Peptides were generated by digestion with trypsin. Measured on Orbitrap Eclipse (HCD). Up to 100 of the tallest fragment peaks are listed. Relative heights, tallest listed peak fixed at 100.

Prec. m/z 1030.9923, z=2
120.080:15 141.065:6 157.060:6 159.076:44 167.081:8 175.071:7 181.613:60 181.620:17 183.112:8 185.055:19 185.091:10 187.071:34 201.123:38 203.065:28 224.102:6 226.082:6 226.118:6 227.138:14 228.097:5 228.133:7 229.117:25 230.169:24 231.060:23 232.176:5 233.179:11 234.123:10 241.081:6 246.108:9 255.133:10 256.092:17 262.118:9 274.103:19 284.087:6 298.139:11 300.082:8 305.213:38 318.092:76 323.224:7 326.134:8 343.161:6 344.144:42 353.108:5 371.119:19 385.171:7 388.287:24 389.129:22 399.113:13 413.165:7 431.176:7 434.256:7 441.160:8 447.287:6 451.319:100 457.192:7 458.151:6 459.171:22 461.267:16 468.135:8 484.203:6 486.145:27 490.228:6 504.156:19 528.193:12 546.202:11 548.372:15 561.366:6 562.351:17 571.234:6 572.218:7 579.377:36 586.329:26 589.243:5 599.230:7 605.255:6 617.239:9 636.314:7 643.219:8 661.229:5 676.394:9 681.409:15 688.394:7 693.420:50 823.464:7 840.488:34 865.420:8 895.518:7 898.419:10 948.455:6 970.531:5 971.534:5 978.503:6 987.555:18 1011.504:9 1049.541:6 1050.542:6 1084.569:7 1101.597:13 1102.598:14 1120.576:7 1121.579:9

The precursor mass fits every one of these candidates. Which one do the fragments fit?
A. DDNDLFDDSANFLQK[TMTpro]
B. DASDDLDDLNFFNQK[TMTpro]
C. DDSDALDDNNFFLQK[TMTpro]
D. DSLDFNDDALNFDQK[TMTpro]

DASDDLDDLNFFNQK[TMTpro] (B).

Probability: 0.99
What each peak is:
- y1, 451.319
- int(SDD), 318.092
- y3, 693.420
- a2, 159.076
- int(DDL), 344.144
- whole tag, 305.213
- y2, 579.377
- b2, 187.071
- y4, 840.488
- b5-H2O, 486.145
- int(DDLD), 459.171
- b4, 389.129
- b4-H2O, 371.119
- b5, 504.156
- b3, 274.103
- y5, 987.555
- b3-H2O, 256.092
- y2-NH3, 562.351
- imm(F), 120.080
- y6 iso1, 1102.598
- y6, 1101.597
- y3-NH3, 676.394
- b6, 617.239
- a3, 246.108
- int(SDD-H2O), 300.082
- int(SDDL), 431.176
- y6-NH3, 1084.569
- y4-NH3, 823.464
- b6-H2O, 599.230
- y2-H2O, 561.366
- int(DLNF), 490.228
- int(DLN), 343.161
- a6, 589.243
- y5-NH3 iso1, 971.534
- y5-NH3, 970.531